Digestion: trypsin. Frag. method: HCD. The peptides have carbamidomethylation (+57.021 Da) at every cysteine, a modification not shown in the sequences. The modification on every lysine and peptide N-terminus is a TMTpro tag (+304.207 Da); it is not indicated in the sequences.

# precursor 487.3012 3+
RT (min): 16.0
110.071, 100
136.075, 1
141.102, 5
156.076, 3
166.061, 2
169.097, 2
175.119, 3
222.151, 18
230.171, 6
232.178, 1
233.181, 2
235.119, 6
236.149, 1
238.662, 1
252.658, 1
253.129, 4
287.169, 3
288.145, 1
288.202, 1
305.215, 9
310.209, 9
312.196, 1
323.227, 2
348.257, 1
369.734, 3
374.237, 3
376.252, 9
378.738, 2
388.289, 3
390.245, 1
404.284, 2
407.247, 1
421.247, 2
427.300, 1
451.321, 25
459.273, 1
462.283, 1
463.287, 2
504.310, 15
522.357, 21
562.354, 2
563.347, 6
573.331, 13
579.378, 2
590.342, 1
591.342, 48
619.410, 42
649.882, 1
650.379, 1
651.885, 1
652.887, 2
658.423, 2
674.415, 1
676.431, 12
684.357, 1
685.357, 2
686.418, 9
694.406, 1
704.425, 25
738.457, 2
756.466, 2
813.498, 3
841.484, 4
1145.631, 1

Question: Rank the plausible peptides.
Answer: AQSIHPAK
Posterior probability: 0.99

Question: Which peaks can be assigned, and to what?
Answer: 110.07 imm H, 141.10 internal PA-CO, 169.10 internal PA, 235.12 internal HP, 305.22 cleaved tag, 310.21 y3 2+, 348.26 a1, 376.25 b1, 378.74 y4 2+, 421.25 b5 2+, 451.32 y1, 504.31 b2, 522.36 y2, 563.35 a3, 573.33 b3-H2O, 591.34 b3, 619.41 y3, 676.43 a4, 686.42 b4-H2O, 704.43 b4, 738.46 y4-H2O, 756.47 y4, 841.48 b5

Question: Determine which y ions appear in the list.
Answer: y1, y2, y3 and y4.

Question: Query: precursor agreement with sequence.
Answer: m/z calculated: 487.3007. Resulting error: +0.9 ppm.

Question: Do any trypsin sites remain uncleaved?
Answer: Zero.

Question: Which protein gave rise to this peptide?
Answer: Tuberin (TSC2, P49815), residues 431 to 438.